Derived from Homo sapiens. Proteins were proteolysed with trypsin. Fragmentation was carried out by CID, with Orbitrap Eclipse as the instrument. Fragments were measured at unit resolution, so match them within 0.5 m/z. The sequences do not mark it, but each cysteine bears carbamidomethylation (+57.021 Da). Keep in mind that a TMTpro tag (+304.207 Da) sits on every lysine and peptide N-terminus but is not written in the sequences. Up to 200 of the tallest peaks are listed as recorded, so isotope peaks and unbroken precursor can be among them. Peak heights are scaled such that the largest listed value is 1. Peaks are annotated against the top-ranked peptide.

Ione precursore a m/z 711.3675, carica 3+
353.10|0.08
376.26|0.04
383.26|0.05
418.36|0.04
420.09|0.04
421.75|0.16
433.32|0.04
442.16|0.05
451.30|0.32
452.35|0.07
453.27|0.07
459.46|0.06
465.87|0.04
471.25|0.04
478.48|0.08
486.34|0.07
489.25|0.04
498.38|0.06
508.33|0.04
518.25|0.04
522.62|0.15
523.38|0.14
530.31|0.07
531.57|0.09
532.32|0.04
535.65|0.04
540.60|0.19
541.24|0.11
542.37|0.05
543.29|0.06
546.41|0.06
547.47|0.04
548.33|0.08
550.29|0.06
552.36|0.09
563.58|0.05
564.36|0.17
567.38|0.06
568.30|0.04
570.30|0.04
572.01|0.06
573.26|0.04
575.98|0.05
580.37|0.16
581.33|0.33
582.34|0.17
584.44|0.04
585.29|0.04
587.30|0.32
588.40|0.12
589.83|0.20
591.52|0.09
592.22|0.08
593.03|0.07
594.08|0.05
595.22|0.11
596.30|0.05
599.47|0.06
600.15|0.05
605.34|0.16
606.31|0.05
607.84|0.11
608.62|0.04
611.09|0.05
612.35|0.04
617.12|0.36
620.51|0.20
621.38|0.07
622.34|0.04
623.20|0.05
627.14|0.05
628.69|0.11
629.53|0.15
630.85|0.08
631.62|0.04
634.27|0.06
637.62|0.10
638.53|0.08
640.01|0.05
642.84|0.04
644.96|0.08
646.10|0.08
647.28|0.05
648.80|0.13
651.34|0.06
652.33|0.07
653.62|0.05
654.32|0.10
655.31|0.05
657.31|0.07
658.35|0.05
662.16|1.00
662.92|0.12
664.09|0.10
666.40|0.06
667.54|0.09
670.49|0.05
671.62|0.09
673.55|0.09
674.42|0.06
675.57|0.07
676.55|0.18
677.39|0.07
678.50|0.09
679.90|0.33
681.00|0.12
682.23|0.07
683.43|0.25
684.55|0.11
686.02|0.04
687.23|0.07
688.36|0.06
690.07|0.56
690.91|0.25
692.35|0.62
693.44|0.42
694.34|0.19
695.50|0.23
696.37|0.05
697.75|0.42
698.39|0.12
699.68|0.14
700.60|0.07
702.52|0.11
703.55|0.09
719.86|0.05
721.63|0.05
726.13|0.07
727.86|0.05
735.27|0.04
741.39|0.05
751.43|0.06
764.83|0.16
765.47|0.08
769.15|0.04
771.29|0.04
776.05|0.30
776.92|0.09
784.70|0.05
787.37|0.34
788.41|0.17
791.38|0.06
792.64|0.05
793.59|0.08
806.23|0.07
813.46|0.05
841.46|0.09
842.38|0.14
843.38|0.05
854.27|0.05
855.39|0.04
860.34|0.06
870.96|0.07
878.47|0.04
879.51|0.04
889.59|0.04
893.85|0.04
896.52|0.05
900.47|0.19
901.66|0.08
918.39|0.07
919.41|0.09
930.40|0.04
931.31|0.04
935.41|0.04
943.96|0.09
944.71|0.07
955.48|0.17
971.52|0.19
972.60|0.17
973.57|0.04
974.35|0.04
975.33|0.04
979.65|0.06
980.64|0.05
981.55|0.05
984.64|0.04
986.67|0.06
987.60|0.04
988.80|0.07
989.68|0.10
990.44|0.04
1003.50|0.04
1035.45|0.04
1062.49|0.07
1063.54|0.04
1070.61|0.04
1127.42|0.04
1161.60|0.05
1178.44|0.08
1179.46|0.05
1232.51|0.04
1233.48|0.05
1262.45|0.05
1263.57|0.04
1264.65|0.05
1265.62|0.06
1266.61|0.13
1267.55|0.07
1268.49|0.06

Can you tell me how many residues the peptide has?
The peptide has 18 residues.

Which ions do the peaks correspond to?
  383.26 y_3 +HAR
  530.31 y_4 +F
  587.30 y_5 +G
  787.37 y_7 +AE
  900.47 y_8 +L
  971.52 y_9 +A
  1070.61 y_10 +V
  564.36 y_11++ +G
  376.26 b_1 +A
  692.35 b_4 +QGM
  1062.49 b_8
  1161.60 b_9 +V
  581.33 b_9++
  617.12 b_10++ +A
  673.55 b_11++ +L
  943.96 b_16++
  607.84 y_12++ or b_10-H2O++
  588.40 y_5 isotope
  788.41 y_7 isotope
  901.66 y_8 isotope
  1063.54 b_8 isotope

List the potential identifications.
AQGMPESGVALAEGFHAR (prob. 0.99)

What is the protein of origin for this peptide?
Mitofusin-1 (MFN1, Q8IWA4), residues 296 to 313.

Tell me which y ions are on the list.
y3, y4, y5, y7, y8, y9, y10 and y11.

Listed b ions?
b1, b4, b8, b9, b10, b11 and b16.

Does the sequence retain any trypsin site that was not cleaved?
Missed sites: 0.